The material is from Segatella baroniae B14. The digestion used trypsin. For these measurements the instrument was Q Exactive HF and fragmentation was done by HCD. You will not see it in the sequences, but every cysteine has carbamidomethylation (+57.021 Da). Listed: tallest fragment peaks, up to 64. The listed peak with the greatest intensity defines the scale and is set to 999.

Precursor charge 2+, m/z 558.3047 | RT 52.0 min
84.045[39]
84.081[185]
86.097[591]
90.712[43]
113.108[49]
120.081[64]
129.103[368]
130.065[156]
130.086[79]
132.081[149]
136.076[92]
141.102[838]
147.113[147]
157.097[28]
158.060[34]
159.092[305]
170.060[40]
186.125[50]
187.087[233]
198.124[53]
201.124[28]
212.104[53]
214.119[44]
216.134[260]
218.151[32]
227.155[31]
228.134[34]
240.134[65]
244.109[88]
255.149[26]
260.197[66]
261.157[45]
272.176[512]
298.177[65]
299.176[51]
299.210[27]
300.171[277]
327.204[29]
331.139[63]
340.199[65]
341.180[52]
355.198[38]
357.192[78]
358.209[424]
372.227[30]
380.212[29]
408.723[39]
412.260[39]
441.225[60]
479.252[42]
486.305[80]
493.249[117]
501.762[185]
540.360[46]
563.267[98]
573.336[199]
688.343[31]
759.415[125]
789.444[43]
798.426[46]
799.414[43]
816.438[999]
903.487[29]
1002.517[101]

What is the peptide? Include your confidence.
LWGWSKPNK 99%

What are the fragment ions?
816.438 -> y7, 86.097 -> immonium L/I, 272.176 -> a2, 358.209 -> y3, 129.103 -> y1-18, 159.092 -> immonium W, 300.171 -> b2, 216.134 -> int(SK), 573.336 -> y5, 84.081 -> immonium K-17, 501.762 -> y8^2+, 147.113 -> y1, 759.415 -> y6, 493.249 -> y8-17^2+, 1002.517 -> y8, 244.109 -> int(WG), 486.305 -> y4, 130.086 -> y1-17, 357.192 -> b3, 340.199 -> y3-18, 331.139 -> int(GWS), 212.104 -> int(PN), 198.124 -> int(SK-18), 341.180 -> y3-17, 798.426 -> y7-18, 261.157 -> y2, 799.414 -> y7-17, 408.723 -> y7^2+, 380.212 -> y6^2+